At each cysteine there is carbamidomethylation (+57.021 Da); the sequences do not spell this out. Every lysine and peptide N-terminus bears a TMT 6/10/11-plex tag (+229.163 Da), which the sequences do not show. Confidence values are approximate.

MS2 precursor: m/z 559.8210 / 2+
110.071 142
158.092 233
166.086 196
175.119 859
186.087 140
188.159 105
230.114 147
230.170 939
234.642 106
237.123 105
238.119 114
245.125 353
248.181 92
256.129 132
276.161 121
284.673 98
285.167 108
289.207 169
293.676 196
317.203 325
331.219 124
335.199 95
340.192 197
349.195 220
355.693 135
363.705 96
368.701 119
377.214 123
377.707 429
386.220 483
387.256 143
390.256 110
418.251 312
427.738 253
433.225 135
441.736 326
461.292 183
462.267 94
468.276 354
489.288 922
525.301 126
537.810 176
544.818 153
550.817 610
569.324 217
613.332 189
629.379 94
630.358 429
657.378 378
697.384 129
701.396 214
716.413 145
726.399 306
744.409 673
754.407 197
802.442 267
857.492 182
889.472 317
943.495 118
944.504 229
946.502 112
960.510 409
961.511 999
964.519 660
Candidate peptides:
#1 STAPASLSR (very high)
Mods: only the fixed ones | Formula: C44[13C]4H84N13[15N]O16 | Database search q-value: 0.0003 | Neutral mass: 1117.627 Da
Marked peaks:
110.071 142 n/a
158.092 233 y1-17
166.086 196 n/a
175.119 859 y1
186.087 140 n/a
188.159 105 n/a
230.114 147 n/a
230.170 939 tag ion
234.642 106 n/a
237.123 105 n/a
238.119 114 internal-PAS-18
245.125 353 y2-17
248.181 92 n/a
256.129 132 internal-PAS
276.161 121 n/a
284.673 98 n/a
285.167 108 n/a
289.207 169 a1
293.676 196 n/a
317.203 325 b1
331.219 124 n/a
335.199 95 n/a
340.192 197 n/a
349.195 220 n/a
355.693 135 n/a
363.705 96 n/a
368.701 119 n/a
377.214 123 n/a
377.707 429 n/a
386.220 483 n/a
387.256 143 n/a
390.256 110 a2
418.251 312 b2
427.738 253 n/a
433.225 135 n/a
441.736 326 n/a
461.292 183 a3
462.267 94 y4
468.276 354 n/a
489.288 922 b3
525.301 126 n/a
537.810 176 n/a
544.818 153 n/a
550.817 610 precursor-18^2
569.324 217 n/a
613.332 189 y6-17
629.379 94 a5
630.358 429 y6
657.378 378 b5
697.384 129 n/a
701.396 214 y7
716.413 145 a6
726.399 306 b6-18
744.409 673 b6
754.407 197 n/a
802.442 267 y8
857.492 182 b7
889.472 317 n/a
943.495 118 n/a
944.504 229 n/a
946.502 112 n/a
960.510 409 n/a
961.511 999 n/a
964.519 660 n/a

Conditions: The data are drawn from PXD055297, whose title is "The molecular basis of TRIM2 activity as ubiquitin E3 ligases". Organisms in this study: Homo sapiens and Mus musculus. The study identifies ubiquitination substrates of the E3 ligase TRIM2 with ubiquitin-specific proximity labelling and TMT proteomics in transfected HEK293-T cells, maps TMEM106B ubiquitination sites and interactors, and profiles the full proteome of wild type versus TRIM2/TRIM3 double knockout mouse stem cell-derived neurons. Sample conditions: method: TMT isobaric labelling, high pH reversed-phase fractionation, nanoLC-MS/MS DDA; fraction: fraction 7. Digestion was done with trypsin. Fragmentation technique: HCD.